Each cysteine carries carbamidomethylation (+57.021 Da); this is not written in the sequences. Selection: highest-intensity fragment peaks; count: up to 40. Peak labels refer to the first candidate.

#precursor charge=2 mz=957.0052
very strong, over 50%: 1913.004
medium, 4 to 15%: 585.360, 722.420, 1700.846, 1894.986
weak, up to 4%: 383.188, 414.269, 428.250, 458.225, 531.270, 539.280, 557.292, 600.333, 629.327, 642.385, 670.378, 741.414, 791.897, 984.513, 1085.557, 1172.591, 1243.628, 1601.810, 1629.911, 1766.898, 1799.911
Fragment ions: 585.360 y5 | 722.420 y6 | 984.513 y8 | 1085.557 y9 | 1172.591 y10 | 1243.628 y11 | 1700.846 y16 | 1799.911 y17 | 428.250 b5 | 557.292 b6 | 670.378 b7 | 741.414 b8 | 1766.898 b17 | 791.897 y15-NH3++ | 539.280 b6-H2O | 642.385 a7 | 1913.004 precursor
Candidate: LVTGGEIASTFDHPELVK
Reliability: confident
Modified residues: none
Elemental formula: C86H137N21O28
Explained intensity: 89%
From protein: T-complex protein 1 subunit beta (Cct2, P80314)
Observed mass: 1911.996 Da
Stretches of unproven order: T3-G5, F11-D12, P14-V17

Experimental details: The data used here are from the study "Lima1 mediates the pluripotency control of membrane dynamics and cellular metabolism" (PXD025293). Biological source: Mus musculus. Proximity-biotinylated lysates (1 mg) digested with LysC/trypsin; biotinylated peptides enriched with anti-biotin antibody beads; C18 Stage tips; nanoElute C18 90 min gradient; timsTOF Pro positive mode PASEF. Experimental condition: treatment: proximity-dependent biotinylation of Lima1 interactors; extract: anti-biotin antibody enrichment of biotinylated peptides. The proteins underwent trypsin digestion. The instrument was timsTOF Pro. Peaks come from MaxQuant's processed lists, in which most multiply charged fragments are given as 1+.